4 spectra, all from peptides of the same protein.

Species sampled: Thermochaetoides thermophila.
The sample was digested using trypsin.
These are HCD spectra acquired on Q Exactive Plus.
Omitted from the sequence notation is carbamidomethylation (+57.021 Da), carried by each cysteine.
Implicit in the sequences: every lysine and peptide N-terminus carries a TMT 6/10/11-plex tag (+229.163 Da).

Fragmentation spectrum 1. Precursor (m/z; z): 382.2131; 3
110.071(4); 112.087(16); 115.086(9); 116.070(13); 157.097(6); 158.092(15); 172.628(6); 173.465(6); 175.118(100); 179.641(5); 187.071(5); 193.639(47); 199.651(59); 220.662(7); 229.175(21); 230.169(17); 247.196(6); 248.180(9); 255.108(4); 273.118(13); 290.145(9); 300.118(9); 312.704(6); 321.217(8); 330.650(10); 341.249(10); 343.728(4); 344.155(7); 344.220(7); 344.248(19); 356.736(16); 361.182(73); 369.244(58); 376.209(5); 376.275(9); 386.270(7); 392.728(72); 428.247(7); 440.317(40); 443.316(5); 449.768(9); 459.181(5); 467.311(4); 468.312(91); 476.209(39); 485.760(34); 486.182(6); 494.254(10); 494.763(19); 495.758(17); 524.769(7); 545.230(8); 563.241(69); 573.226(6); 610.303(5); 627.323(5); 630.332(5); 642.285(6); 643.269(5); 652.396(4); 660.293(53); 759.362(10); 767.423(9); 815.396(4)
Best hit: RVPSDADR
Posterior probability: 99%
Labelled peaks:
110.071(4) unassigned; 112.087(16) immonium R-NH3; 115.086(9) unassigned; 116.070(13) unassigned; 157.097(6) unassigned; 158.092(15) y1-NH3; 172.628(6) unassigned; 173.465(6) unassigned; 175.118(100) y1; 179.641(5) unassigned; 187.071(5) internal DA; 193.639(47) b1++; 199.651(59) unassigned; 220.662(7) unassigned; 229.175(21) unassigned; 230.169(17) whole tag; 247.196(6) unassigned; 248.180(9) unassigned; 255.108(4) unassigned; 273.118(13) y2-NH3; 290.145(9) y2; 300.118(9) internal PSD; 312.704(6) unassigned; 321.217(8) unassigned; 330.650(10) y6++; 341.249(10) unassigned; 343.728(4) unassigned; 344.155(7) y3-NH3; 344.220(7) unassigned; 344.248(19) unassigned; 356.736(16) unassigned; 361.182(73) y3; 369.244(58) unassigned; 376.209(5) precursor-H2O+++; 376.275(9) unassigned; 386.270(7) b1; 392.728(72) b5++; 428.247(7) b6++; 440.317(40) unassigned; 443.316(5) unassigned; 449.768(9) unassigned; 459.181(5) y4-NH3; 467.311(4) unassigned; 468.312(91) b2-NH3; 476.209(39) y4; 485.760(34) b7++; 486.182(6) internal PSDAD; 494.254(10) unassigned; 494.763(19) unassigned; 495.758(17) unassigned; 524.769(7) unassigned; 545.230(8) y5-H2O; 563.241(69) y5; 573.226(6) unassigned; 610.303(5) unassigned; 627.323(5) unassigned; 630.332(5) unassigned; 642.285(6) y6-H2O; 643.269(5) y6-NH3; 652.396(4) b4-NH3; 660.293(53) y6; 759.362(10) y7; 767.423(9) b5-NH3; 815.396(4) unassigned

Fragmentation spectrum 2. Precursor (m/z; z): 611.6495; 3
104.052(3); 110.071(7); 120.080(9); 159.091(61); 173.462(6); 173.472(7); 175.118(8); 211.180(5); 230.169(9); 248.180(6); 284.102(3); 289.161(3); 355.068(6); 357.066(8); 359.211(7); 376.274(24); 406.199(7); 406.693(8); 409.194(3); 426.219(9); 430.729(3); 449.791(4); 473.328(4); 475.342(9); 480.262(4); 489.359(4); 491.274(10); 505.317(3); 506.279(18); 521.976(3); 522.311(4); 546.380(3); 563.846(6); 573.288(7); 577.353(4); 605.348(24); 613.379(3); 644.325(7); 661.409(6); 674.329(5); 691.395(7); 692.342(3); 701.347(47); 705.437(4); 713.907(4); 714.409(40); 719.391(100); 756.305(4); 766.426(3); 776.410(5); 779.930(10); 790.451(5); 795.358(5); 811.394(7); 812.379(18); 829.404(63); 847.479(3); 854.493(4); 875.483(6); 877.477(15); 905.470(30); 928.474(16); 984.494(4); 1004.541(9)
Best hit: EFVNWVQGAFHNR
Posterior probability: 99%
Labelled peaks:
104.052(3) unassigned; 110.071(7) immonium H; 120.080(9) immonium F; 159.091(61) immonium W; 173.462(6) unassigned; 173.472(7) unassigned; 175.118(8) y1; 211.180(5) unassigned; 230.169(9) whole tag; 248.180(6) unassigned; 284.102(3) unassigned; 289.161(3) y2; 355.068(6) unassigned; 357.066(8) unassigned; 359.211(7) b1; 376.274(24) unassigned; 406.199(7) unassigned; 406.693(8) y7-NH3++; 409.194(3) y3-NH3; 426.219(9) y3; 430.729(3) unassigned; 449.791(4) unassigned; 473.328(4) unassigned; 475.342(9) unassigned; 480.262(4) unassigned; 489.359(4) unassigned; 491.274(10) unassigned; 505.317(3) unassigned; 506.279(18) b2; 521.976(3) unassigned; 522.311(4) unassigned; 546.380(3) unassigned; 563.846(6) unassigned; 573.288(7) y4; 577.353(4) a3; 605.348(24) b3; 613.379(3) unassigned; 644.325(7) y5; 661.409(6) unassigned; 674.329(5) unassigned; 691.395(7) a4; 692.342(3) unassigned; 701.347(47) y6; 705.437(4) unassigned; 713.907(4) unassigned; 714.409(40) unassigned; 719.391(100) b4; 756.305(4) unassigned; 766.426(3) unassigned; 776.410(5) unassigned; 779.930(10) unassigned; 790.451(5) unassigned; 795.358(5) unassigned; 811.394(7) unassigned; 812.379(18) y7-NH3; 829.404(63) y7; 847.479(3) unassigned; 854.493(4) unassigned; 875.483(6) unassigned; 877.477(15) a5; 905.470(30) b5; 928.474(16) y8; 984.494(4) unassigned; 1004.541(9) b6

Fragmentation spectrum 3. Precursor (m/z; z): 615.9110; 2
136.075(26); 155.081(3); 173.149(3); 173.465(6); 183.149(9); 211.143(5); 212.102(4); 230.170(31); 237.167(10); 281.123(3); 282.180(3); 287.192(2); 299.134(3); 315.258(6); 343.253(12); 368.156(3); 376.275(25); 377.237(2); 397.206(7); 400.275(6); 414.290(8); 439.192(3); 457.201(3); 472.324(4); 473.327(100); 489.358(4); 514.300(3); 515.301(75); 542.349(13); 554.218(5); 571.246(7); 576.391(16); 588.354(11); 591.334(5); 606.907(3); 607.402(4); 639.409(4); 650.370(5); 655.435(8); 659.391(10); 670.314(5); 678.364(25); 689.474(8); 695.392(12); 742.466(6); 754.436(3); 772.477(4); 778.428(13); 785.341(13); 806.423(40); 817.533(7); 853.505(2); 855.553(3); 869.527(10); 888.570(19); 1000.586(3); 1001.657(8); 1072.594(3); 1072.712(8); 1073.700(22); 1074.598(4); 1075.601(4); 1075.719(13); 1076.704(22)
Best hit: LAQISLK
Posterior probability: 99%
Labelled peaks:
136.075(26) unassigned; 155.081(3) unassigned; 173.149(3) unassigned; 173.465(6) unassigned; 183.149(9) unassigned; 211.143(5) unassigned; 212.102(4) unassigned; 230.170(31) whole tag; 237.167(10) unassigned; 281.123(3) unassigned; 282.180(3) unassigned; 287.192(2) unassigned; 299.134(3) unassigned; 315.258(6) a1; 343.253(12) b1; 368.156(3) unassigned; 376.275(25) y1; 377.237(2) unassigned; 397.206(7) unassigned; 400.275(6) unassigned; 414.290(8) b2; 439.192(3) unassigned; 457.201(3) unassigned; 472.324(4) unassigned; 473.327(100) unassigned; 489.358(4) y2; 514.300(3) unassigned; 515.301(75) unassigned; 542.349(13) b3; 554.218(5) unassigned; 571.246(7) unassigned; 576.391(16) y3; 588.354(11) unassigned; 591.334(5) unassigned; 606.907(3) precursor-H2O++; 607.402(4) precursor-NH3++; 639.409(4) unassigned; 650.370(5) unassigned; 655.435(8) b4; 659.391(10) unassigned; 670.314(5) unassigned; 678.364(25) unassigned; 689.474(8) y4; 695.392(12) unassigned; 742.466(6) b5; 754.436(3) unassigned; 772.477(4) unassigned; 778.428(13) unassigned; 785.341(13) unassigned; 806.423(40) unassigned; 817.533(7) y5; 853.505(2) unassigned; 855.553(3) b6; 869.527(10) unassigned; 888.570(19) y6; 1000.586(3) unassigned; 1001.657(8) unassigned; 1072.594(3) unassigned; 1072.712(8) unassigned; 1073.700(22) unassigned; 1074.598(4) unassigned; 1075.601(4) unassigned; 1075.719(13) unassigned; 1076.704(22) unassigned

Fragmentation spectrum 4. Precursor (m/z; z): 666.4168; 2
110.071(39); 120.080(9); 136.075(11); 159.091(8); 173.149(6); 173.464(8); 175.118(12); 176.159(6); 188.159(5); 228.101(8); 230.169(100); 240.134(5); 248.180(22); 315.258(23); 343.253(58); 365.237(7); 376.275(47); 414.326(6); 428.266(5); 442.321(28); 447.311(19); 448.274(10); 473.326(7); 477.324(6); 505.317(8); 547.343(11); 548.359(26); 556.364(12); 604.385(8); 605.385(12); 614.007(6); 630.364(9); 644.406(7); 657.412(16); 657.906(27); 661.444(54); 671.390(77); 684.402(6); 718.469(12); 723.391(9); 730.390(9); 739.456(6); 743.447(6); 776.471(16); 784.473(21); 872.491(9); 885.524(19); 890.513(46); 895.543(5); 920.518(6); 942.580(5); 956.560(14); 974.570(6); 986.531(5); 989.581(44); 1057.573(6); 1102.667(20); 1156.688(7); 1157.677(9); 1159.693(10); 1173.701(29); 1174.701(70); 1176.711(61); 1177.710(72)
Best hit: LVNDLTAK
Posterior probability: 99%
Labelled peaks:
110.071(39) unassigned; 120.080(9) unassigned; 136.075(11) unassigned; 159.091(8) unassigned; 173.149(6) unassigned; 173.464(8) unassigned; 175.118(12) unassigned; 176.159(6) unassigned; 188.159(5) unassigned; 228.101(8) unassigned; 230.169(100) whole tag; 240.134(5) unassigned; 248.180(22) unassigned; 315.258(23) a1; 343.253(58) b1; 365.237(7) unassigned; 376.275(47) y1; 414.326(6) a2; 428.266(5) unassigned; 442.321(28) b2; 447.311(19) y2; 448.274(10) unassigned; 473.326(7) unassigned; 477.324(6) unassigned; 505.317(8) unassigned; 547.343(11) unassigned; 548.359(26) y3; 556.364(12) b3; 604.385(8) unassigned; 605.385(12) unassigned; 614.007(6) unassigned; 630.364(9) unassigned; 644.406(7) unassigned; 657.412(16) precursor-H2O++; 657.906(27) precursor-NH3++; 661.444(54) y4; 671.390(77) b4; 684.402(6) unassigned; 718.469(12) unassigned; 723.391(9) unassigned; 730.390(9) unassigned; 739.456(6) unassigned; 743.447(6) unassigned; 776.471(16) y5; 784.473(21) b5; 872.491(9) unassigned; 885.524(19) b6; 890.513(46) y6; 895.543(5) unassigned; 920.518(6) unassigned; 942.580(5) unassigned; 956.560(14) b7; 974.570(6) unassigned; 986.531(5) unassigned; 989.581(44) y7; 1057.573(6) unassigned; 1102.667(20) unassigned; 1156.688(7) unassigned; 1157.677(9) unassigned; 1159.693(10) unassigned; 1173.701(29) unassigned; 1174.701(70) unassigned; 1176.711(61) unassigned; 1177.710(72) unassigned

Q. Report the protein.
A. Putative RNA-binding protein (CTHT_0016200, G0S271, Chaetomium thermophilum).

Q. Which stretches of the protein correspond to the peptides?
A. LVNDLTAK (379-386), LAQISLK (603-609), RVPSDADR (733-740), EFVNWVQGAFHNR (765-777).

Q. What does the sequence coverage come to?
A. A total of 36 of 1028 residues (4%).